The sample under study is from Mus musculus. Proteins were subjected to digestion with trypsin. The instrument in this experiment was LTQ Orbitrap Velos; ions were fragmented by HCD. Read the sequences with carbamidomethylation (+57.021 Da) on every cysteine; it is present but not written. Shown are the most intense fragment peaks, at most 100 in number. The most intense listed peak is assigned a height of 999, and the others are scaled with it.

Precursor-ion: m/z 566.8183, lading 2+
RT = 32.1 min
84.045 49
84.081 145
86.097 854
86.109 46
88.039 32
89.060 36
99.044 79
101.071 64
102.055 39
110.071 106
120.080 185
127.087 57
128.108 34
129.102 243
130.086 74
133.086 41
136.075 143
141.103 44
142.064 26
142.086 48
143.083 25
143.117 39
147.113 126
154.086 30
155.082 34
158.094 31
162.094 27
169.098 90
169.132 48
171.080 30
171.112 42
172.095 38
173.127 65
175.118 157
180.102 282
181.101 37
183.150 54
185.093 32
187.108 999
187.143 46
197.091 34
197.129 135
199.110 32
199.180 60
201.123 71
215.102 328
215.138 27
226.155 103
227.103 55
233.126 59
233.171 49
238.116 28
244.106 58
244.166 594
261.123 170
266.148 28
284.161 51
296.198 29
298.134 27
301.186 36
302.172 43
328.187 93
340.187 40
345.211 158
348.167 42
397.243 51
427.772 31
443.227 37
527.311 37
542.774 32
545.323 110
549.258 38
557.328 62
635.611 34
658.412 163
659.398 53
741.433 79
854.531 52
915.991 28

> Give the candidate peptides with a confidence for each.
* DVLM(+15.99)ISLTPK, 0.99

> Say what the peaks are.
147.113 = y1; 244.166 = y2; 345.211 = y3; 545.323 = y5; 658.412 = y6; 215.102 = b2; 328.187 = b3; 129.102 = y1-H2O; 130.086 = y1-NH3; 226.155 = y2-H2O; 527.311 = y5-H2O; 854.531 = y8-CH4SO; 197.091 = b2-H2O; 88.039 = a1; 187.108 = a2; 173.127 = IS-CO internal; 187.143 = LT-CO internal; 197.129 = LT-H2O internal; 201.123 = IS internal; 215.138 = LT internal; 284.161 = SLT-H2O internal; 302.172 = SLT internal; 84.081 = K-NH3 immonium; 86.097 = L/I immonium

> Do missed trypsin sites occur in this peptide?
No.

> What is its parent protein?
Immunoglobulin heavy constant gamma 2B (Ighg2b, P01867), residues 137 to 146; the same sequence is also encoded elsewhere (other genes: 3).

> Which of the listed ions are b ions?
b2 and b3.